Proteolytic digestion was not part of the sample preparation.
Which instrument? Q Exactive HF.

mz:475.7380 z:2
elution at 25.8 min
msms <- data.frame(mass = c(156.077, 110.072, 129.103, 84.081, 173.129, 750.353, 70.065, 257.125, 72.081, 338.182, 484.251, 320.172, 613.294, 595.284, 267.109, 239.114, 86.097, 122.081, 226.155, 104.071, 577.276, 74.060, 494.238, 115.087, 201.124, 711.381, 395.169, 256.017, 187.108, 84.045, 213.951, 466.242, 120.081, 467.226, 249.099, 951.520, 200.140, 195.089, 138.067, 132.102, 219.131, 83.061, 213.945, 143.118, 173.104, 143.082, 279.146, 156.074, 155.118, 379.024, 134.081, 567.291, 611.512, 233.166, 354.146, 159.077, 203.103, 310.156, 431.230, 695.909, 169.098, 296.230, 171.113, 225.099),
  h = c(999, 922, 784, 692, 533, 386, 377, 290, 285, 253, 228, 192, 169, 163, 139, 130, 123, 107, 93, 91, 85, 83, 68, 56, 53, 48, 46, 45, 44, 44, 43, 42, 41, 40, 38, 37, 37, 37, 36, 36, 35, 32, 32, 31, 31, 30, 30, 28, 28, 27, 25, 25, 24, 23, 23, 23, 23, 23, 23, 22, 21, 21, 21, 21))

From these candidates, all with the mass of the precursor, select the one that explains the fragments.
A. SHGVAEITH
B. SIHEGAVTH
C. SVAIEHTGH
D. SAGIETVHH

Choice B (SIHEGAVTH).

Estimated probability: 0.99
Explained peaks:
ion	m/z
y1	156.077
Imm-H	110.072
a2	173.129
y7	750.353
y2	257.125
Imm-V	72.081
b3	338.182
y5	484.251
b3-H2O	320.172
y6	613.294
b6	595.284
int HE	267.109
y2-H2O	239.114
Imm-L/I	86.097
b6-H2O	577.276
Imm-T	74.060
b2	201.124
int HEGA	395.169
Imm-E-H2O	84.045
y5-H2O	466.242
b4	467.226
int HE-H2O	249.099
y1-H2O	138.067
int AV-CO	143.118
a6	567.291
int AV	171.113